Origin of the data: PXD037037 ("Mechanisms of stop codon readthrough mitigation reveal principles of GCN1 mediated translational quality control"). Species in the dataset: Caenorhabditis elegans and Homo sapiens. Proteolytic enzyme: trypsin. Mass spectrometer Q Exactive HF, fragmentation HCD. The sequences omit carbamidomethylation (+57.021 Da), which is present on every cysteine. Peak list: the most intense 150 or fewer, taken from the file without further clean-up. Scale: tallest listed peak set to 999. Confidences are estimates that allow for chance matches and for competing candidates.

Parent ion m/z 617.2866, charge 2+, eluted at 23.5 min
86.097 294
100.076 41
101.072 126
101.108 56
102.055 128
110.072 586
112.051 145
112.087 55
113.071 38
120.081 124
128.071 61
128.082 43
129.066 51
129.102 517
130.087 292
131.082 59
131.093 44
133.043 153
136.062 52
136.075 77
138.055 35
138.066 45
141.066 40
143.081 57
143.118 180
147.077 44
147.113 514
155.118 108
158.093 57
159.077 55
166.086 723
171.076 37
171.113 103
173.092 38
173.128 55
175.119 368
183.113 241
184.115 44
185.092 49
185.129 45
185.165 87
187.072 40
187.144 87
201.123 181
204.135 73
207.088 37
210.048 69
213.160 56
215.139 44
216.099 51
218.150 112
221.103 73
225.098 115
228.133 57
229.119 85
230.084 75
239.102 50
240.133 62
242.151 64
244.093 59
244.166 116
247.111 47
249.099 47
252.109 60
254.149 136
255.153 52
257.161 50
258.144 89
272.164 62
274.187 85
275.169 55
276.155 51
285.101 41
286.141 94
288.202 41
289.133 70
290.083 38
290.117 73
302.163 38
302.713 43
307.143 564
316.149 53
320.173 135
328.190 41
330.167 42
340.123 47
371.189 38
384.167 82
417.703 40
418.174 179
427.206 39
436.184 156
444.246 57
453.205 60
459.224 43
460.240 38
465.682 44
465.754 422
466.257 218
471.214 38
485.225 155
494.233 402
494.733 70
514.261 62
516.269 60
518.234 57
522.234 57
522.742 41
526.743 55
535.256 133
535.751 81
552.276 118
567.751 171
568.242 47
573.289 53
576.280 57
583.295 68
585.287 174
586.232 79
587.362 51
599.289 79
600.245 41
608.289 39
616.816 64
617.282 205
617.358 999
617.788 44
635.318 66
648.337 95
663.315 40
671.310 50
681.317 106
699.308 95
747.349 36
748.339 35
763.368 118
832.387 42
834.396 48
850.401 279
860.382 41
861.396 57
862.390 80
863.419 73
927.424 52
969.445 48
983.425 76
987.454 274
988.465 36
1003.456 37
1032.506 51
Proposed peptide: VM(+15.99)HSDIVECK
Confidence: 99%
Alternative assignments: none close
PTMs: oxidation on M2
Formula: C50H84N14O18S2
Mass error: +4.6 ppm
Matched intensity: 43%
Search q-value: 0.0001
Species: Caenorhabditis elegans
Order not fixed by the main ion series: none
Labelled peaks:
- 86.097: Imm-L/I
- 101.108: Imm-K
- 102.055: Imm-E
- 110.072: Imm-H
- 129.102: y1-H2O
- 130.087: y1-NH3
- 133.043: Imm-C(cam)
- 147.113: y1
- 183.113: b2-CH4SO
- 184.115: b2-CH4SO isotope
- 247.111: b2
- 289.133: y2-H2O
- 290.117: y2-NH3
- 307.143: y2
- 316.149: int(SDI)
- 320.173: b3-CH4SO
- 340.123: int(HSD)
- 384.167: b3
- 418.174: y3-H2O
- 436.184: y3
- 485.225: y8-H2O 2+
- 494.233: y8 2+
- 494.733: y8 2+ isotope
- 518.234: y4-NH3
- 522.234: b5-CH4SO
- 535.256: y4
- 535.751: y9-CH4SO 2+
- 567.751: y9 2+
- 585.287: precursor-CH4SO 2+
- 586.232: b5
- 608.289: precursor-H2O 2+
- 617.282: precursor 2+
- 617.788: precursor 2+ isotope
- 635.318: b6-CH4SO
- 648.337: y5
- 699.308: b6
- 763.368: y6
- 832.387: y7-H2O
- 850.401: y7
- 927.424: b8
- 969.445: y8-H2O
- 987.454: y8
- 988.465: y8 isotope